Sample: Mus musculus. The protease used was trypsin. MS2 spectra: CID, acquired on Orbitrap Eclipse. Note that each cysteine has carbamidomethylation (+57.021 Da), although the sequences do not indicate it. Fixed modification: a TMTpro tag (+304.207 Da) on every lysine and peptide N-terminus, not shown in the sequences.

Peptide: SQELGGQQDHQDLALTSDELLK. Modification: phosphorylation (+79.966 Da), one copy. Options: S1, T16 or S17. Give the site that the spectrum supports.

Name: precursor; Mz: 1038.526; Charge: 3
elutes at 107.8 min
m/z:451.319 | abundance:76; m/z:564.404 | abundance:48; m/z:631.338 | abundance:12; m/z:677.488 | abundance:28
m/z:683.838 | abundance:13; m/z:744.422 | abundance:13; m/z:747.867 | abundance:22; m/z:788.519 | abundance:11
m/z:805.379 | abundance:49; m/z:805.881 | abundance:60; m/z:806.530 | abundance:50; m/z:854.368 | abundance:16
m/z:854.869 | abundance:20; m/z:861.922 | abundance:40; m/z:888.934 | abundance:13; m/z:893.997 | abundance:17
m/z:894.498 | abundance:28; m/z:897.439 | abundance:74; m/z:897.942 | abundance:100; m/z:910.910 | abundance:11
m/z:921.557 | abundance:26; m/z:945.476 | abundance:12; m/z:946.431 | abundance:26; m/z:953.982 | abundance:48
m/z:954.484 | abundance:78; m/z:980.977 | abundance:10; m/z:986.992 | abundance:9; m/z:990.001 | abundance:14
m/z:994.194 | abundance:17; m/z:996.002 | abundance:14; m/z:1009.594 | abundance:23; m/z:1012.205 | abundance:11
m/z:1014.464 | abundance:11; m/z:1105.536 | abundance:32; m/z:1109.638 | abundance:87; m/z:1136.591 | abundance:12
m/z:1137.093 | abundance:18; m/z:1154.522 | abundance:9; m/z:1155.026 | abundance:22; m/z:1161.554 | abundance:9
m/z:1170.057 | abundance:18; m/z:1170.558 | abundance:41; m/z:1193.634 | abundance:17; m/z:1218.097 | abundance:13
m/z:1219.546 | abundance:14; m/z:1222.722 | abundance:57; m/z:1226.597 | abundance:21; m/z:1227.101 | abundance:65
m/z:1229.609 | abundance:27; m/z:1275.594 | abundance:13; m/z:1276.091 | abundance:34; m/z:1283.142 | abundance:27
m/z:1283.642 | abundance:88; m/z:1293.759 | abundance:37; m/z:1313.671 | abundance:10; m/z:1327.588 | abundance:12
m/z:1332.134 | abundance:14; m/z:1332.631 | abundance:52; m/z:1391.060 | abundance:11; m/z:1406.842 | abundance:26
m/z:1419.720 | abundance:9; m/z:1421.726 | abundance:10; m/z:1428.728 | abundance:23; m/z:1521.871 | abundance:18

S1 bears the modification, and the peptide is S(ph)QELGGQQDHQDLALTSDELLK. Take y7 at 1109.638, y8 at 1222.722 and y9 at 1293.759: this evidence fits S1 and not T16. Localization to S1 is in line with y7 at 1109.638, y8 at 1222.722 and y9 at 1293.759; localization to S17 is not.

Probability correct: 99%
Identified fragments: 451.319 y1; 564.404 y2; 631.338 b3-H3PO4; 677.488 y3; 683.838 b10-H3PO4(2+); 744.422 b4-H3PO4; 747.867 b11-H3PO4(2+); 788.519 y4-H2O; 805.379 b12-H3PO4(2+); 805.881 b12-H3PO4(2+) M+1; 806.530 y4; 854.368 b12(2+); 854.869 b12(2+) M+1; 861.922 b13-H3PO4(2+); 893.997 y13(2+); 894.498 y13(2+) M+1; 897.439 b14-H3PO4(2+); 897.942 b14-H3PO4(2+) M+1; 910.910 b13(2+); 921.557 y5; 946.431 b14(2+); 953.982 b15-H3PO4(2+); 954.484 b15-H3PO4(2+) M+1; 1105.536 b18-H3PO4(2+); 1109.638 y7; 1136.591 y18(2+); 1137.093 y18(2+) M+1; 1154.522 b18(2+); 1155.026 b18(2+) M+1; 1170.057 b19-H3PO4(2+); 1170.558 b19-H3PO4(2+) M+1; 1222.722 y8; 1226.597 b20-H3PO4(2+); 1229.609 b9-H3PO4; 1275.594 b20(2+); 1276.091 b20(2+) M+1; 1283.142 b21-H3PO4(2+); 1293.759 y9; 1327.588 b9; 1332.134 b21(2+); 1406.842 y10; 1521.871 y11